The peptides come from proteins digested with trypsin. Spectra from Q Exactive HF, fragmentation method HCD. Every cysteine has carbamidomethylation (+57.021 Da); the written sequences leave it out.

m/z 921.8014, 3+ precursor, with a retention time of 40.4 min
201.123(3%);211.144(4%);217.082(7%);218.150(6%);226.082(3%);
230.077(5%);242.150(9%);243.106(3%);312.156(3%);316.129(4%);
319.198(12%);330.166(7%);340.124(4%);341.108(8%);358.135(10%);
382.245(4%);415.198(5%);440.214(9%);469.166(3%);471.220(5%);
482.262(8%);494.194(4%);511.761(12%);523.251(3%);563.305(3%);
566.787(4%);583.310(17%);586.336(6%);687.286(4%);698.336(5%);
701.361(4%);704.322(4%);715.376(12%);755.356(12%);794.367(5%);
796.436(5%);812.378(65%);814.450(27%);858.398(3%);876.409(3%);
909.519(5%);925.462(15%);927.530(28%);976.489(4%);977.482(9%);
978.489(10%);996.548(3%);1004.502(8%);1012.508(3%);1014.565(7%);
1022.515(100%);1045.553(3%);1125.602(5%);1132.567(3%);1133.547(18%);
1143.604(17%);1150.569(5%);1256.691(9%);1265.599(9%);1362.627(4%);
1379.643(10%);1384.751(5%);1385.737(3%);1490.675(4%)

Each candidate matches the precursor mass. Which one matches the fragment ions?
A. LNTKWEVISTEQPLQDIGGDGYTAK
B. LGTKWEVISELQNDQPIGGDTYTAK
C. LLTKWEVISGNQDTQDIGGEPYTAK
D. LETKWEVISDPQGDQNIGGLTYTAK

B, LGTKWEVISELQNDQPIGGDTYTAK. The counts of b and y ions that match are 4 for A, 21 for B, 3 for C and 5 for D.

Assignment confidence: almost certain
Peak labels: 201.12 -> y_2-NH3 | 211.14 -> int(PI) | 217.08 -> int(SE) | 218.15 -> y_2 | 230.08 -> int(ND) | 242.15 -> int(LQ) | 312.16 -> int(ISE-H2O) | 316.13 -> int(WE) | 319.20 -> y_3 | 330.17 -> int(ISE) | 358.14 -> int(QND) | 382.25 -> b_4-H2O | 415.20 -> int(WEV) | 440.21 -> int(PIGGD) | 471.22 -> int(LQND) | 482.26 -> y_4 | 511.76 -> y_10^2+ | 563.31 -> b_10-H2O^2+ | 566.79 -> y_11-H2O^2+ | 583.31 -> y_5 | 586.34 -> b_5 | 698.34 -> y_6 | 715.38 -> b_6 | 755.36 -> y_7 | 794.37 -> y_8-H2O | 796.44 -> b_7-H2O | 812.38 -> y_8 | 814.45 -> b_7 | 909.52 -> b_8-H2O | 925.46 -> y_9 | 927.53 -> b_8 | 996.55 -> b_9-H2O | 1004.50 -> y_10-H2O | 1014.57 -> b_9 | 1022.52 -> y_10 | 1125.60 -> b_10-H2O | 1132.57 -> y_11-H2O | 1133.55 -> y_11-NH3 | 1143.60 -> b_10 | 1150.57 -> y_11 | 1256.69 -> b_11 | 1265.60 -> y_12 | 1362.63 -> y_13-NH3 | 1379.64 -> y_13 | 1384.75 -> b_12 | 1490.68 -> y_14-NH3